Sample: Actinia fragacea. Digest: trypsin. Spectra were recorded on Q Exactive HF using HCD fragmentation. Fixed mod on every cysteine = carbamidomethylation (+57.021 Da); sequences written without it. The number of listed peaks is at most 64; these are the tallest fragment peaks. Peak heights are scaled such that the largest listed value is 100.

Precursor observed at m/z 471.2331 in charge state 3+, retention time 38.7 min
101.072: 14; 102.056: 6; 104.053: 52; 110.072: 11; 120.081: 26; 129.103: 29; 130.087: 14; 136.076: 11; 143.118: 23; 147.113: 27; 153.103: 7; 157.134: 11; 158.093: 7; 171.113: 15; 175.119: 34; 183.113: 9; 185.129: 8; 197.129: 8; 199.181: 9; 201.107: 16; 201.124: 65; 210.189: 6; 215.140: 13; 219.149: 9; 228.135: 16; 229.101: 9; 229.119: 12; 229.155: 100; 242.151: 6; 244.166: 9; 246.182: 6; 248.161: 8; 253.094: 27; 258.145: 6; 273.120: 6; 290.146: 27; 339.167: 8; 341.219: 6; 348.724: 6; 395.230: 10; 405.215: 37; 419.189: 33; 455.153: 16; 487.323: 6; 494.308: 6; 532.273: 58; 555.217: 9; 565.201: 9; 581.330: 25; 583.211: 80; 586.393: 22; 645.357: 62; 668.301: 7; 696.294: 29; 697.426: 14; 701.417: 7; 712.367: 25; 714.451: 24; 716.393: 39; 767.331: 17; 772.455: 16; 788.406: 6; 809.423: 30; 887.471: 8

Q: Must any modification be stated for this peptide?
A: No, nothing to report.

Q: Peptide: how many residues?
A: It has 12 residues.

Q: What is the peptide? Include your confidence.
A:
1. DHSDQIALLEDR (secure, 99%)

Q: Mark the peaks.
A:
* 583.211 = b(5)
* 645.357 = y(5)
* 532.273 = y(4)
* 716.393 = y(6)
* 175.119 = y(1)
* 419.189 = y(3)
* 696.294 = b(6)
* 290.146 = y(2)
* 253.094 = b(2)
* 767.331 = b(7)
* 455.153 = b(4)
* 101.072 = Q immonium
* 110.072 = H immonium
* 555.217 = a(5)
* 565.201 = b(5)-H2O
* 158.093 = y(1)-NH3
* 668.301 = a(6)
* 273.120 = y(2)-NH3
* 102.056 = E immonium

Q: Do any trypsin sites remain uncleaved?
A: Zero missed sites.

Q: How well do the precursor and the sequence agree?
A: The m/z calculates to 471.2319, so the error is +2.5 ppm.